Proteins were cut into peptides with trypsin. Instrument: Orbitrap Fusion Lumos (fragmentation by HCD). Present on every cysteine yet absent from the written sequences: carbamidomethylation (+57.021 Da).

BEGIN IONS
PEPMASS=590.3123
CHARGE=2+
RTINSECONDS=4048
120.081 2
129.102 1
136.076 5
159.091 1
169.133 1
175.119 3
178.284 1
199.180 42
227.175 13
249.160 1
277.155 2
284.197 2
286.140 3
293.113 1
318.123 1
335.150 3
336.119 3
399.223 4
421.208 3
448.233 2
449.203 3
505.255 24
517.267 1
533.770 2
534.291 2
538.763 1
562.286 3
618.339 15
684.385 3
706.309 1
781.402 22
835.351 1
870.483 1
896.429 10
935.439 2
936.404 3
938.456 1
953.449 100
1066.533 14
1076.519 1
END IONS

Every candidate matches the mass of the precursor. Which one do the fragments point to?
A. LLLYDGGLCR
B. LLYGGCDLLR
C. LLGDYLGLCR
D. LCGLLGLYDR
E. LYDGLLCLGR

Which one? C, LLGDYLGLCR. Matched b and y ions: 10 for A, 5 for B, 14 for C, 3 for D and 8 for E.

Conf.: very high, 99%
Explained peaks: 175.119 is y1 +R; 335.150 is y2 +C; 448.233 is y3 +L; 505.255 is y4 +G; 618.339 is y5 +L; 781.402 is y6 +Y; 896.429 is y7 +D; 953.449 is y8 +G; 1066.533 is y9 +L; 533.770 is y9(2+); 227.175 is b2 +LL; 284.197 is b3 +G; 399.223 is b4 +D; 562.286 is b5 +Y; 318.123 is y2-NH3; 935.439 is y8-H2O; 199.180 is a2; 534.291 is a5; 249.160 is int. YL-CO; 277.155 is int. YL; 286.140 is int. LGD; 336.119 is int. GDY; 449.203 is int. LGDY; 136.076 is Y immonium